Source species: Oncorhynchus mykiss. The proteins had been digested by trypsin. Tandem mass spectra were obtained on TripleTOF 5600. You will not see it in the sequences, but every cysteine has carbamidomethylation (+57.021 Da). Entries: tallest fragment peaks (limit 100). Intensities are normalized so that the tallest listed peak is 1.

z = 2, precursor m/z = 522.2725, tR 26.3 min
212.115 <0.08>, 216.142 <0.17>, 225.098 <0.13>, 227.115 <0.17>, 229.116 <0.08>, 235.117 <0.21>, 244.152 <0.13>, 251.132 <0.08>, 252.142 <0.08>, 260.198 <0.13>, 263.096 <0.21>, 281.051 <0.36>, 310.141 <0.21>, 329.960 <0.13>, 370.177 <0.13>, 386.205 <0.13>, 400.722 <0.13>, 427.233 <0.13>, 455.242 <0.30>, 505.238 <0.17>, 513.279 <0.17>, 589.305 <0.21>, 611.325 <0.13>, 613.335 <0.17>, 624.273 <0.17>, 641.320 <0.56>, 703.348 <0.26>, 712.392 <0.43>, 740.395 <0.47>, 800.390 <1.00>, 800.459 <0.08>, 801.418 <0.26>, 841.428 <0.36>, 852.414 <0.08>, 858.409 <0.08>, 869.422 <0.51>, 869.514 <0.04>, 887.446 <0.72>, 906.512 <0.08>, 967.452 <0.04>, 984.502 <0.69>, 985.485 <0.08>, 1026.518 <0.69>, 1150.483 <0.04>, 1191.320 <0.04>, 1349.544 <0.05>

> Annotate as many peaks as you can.
589.305 = y_4, 703.348 = y_6 +GG, 800.390 = y_7 +P, 887.446 = y_8 +S, 455.242 = b_5, 641.320 = b_6 +W, 740.395 = b_7 +V, 869.422 = b_8 +E, 386.205 = y_3-17, 227.115 = b_2-17, 852.414 = b_8-17, 216.142 = a_2, 712.392 = a_7, 841.428 = a_8

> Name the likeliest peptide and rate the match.
1) RSPGGWVER: 99%

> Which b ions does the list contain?
b5, b6, b7 and b8.